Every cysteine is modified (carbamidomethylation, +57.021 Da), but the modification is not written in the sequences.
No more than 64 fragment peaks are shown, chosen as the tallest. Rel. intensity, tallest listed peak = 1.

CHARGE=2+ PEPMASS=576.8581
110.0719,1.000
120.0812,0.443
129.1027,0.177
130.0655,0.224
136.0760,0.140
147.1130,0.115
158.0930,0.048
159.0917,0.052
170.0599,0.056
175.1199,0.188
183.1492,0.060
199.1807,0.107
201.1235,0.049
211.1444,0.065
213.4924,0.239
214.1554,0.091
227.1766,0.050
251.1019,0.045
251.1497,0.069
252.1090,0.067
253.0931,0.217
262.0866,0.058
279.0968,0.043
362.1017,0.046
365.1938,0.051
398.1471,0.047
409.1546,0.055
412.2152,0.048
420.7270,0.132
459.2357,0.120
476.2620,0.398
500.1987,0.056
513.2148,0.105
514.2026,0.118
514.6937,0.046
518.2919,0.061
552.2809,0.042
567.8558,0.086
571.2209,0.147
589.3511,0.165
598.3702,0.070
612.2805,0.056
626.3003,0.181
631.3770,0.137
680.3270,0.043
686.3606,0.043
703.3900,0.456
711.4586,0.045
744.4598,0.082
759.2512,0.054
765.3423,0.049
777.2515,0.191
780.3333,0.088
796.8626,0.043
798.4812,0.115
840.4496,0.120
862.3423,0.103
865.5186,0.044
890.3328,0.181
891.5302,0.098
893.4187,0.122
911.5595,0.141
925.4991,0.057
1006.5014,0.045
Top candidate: QILSLNLVPR
Reliability: probable, 90%
Other candidates: n/a
Calculated mass: 1151.7026 Da | Cleavages seen: 5 of 9 | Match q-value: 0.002 | Protein match: Transmembrane protein 170A (tmem170a, A3KPL7) | Order not shown by the fragments: Q1-I2, N6-P9
Peaks accounted for: 158.0930 -> y(1)-NH3, 175.1199 -> y(1), 214.1554 -> a(2), 567.8558 -> precursor-H2O++, 598.3702 -> y(5), 711.4586 -> y(6), 798.4812 -> y(7), 911.5595 -> y(8)
Apparently also in the isolation window: HDYMDDLHNLPGFR, 3+, precursor 577.26. Ions: 253.0931 -> b(2), 476.2620 -> y(4), 589.3511 -> y(5), 703.3900 -> y(6), 777.2515 -> b(6), 840.4496 -> y(7)

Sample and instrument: The sample derives from Danio rerio. Cleaved with trypsin. Instrument: Q Exactive HF, HCD.